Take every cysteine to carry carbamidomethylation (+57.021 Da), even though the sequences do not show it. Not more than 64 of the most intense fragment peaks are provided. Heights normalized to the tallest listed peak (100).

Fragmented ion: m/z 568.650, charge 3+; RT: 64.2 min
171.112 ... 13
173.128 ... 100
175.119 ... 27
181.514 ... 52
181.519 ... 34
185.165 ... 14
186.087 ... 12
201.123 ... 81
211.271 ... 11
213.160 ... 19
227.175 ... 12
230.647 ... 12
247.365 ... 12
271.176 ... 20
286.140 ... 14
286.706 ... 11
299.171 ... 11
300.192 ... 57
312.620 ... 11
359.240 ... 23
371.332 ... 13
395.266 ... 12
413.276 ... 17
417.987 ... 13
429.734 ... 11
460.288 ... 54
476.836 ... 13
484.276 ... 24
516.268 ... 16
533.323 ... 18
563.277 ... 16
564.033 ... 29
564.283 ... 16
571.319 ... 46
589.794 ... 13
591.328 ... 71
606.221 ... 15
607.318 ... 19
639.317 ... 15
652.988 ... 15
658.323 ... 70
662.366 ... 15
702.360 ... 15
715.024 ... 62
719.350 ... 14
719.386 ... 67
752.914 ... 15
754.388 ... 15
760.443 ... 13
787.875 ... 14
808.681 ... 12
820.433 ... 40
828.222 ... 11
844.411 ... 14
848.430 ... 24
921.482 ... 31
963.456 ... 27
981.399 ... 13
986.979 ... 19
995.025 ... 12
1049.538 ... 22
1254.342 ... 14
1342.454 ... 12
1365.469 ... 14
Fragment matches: a(2) 173.128; y(1) 175.119; int(LV-CO) 185.165; b(2) 201.123; int(LV) 213.160; int(LL) 227.175; y(4)^2 230.647; y(2)-NH3 271.176; b(3) 300.192; y(3) 359.240; b(4)-H2O 395.266; b(4) 413.276; y(4) 460.288; int(LLEQ) 484.276; y(9)-H2O^2 516.268; y(10)^2 589.794; y(5) 591.328; y(6)-NH3 702.360; y(6) 719.386; y(7) 820.433; y(8) 921.482; y(9) 1049.538
Putative peptide: SLVLLEQTTQMTALR (firm)
PTMs: none | Chemical formula: C73H130N20O24S | Share of listed intensity explained: 48% | Protein match: VIT domain-containing protein (CHLRE_06g297800v5, A0A2K3DQQ3) | Position in protein: 2363-2377 | Neutral mass: 1702.928 Da

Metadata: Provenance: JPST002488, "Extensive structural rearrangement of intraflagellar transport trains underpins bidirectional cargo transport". Origin (species): Chlamydomonas reinhardtii. Deciliated cilia cross-linked in situ with 1 mM DSSO, acetone precipitated, reduced, alkylated, digested with trypsin/LysC, C18 desalted, fractionated by Superdex 30 size exclusion chromatography; Orbitrap Eclipse LC-MS with FAIMS at several compensation voltages. Sample details: strain: CC-4422 (dhc1b-3, mt+); genotype: dhc1b-3 temperature-sensitive dynein-2 heavy chain mutant; material: cilia; treatment: 34 °C for 10 hours, in situ DSSO cross-linking; medium: Tris-acetate-phosphate (TAP); extract: DSSO cross-linked peptides, size exclusion chromatography fraction; fraction: SEC C4. The peptides come from proteins digested with trypsin. Note that the instrument was Orbitrap Eclipse.